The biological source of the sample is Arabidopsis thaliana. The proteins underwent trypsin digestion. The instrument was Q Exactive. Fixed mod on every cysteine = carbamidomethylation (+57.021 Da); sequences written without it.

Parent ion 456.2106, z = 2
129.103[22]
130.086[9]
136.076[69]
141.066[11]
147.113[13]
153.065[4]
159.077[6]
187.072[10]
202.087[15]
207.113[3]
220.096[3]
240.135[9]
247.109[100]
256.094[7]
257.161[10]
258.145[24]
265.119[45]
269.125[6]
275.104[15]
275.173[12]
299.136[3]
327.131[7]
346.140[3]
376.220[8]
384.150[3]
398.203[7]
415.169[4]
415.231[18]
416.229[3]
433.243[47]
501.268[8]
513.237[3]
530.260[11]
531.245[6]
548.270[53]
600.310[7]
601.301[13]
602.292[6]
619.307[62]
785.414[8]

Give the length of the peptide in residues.
8 residues in total.

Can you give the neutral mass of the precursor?
That works out to 910.407 Da: (m/z − 1.00728) × 2.

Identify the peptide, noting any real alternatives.
EYADGTQK - 0.99

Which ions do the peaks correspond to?
129.103 -> y1-H2O | 130.086 -> y1-NH3 | 136.076 -> immonium Y | 141.066 -> internal GT-H2O | 147.113 -> y1 | 159.077 -> internal GT | 187.072 -> internal AD | 257.161 -> y2-H2O | 258.145 -> y2-NH3 | 265.119 -> a2 | 275.104 -> b2-H2O | 275.173 -> y2 | 346.140 -> b3-H2O | 376.220 -> y3 | 415.231 -> y4-H2O | 433.243 -> y4 | 530.260 -> y5-H2O | 531.245 -> y5-NH3 | 548.270 -> y5 | 601.301 -> y6-H2O | 619.307 -> y6

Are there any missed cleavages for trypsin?
None.

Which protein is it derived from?
Peroxidase 32 (PER32, Q9LHB9), residues 294 to 301; it is shared, with other genes numbering 2.

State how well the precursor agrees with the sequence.
Computed m/z 456.2089, giving +3.7 ppm error.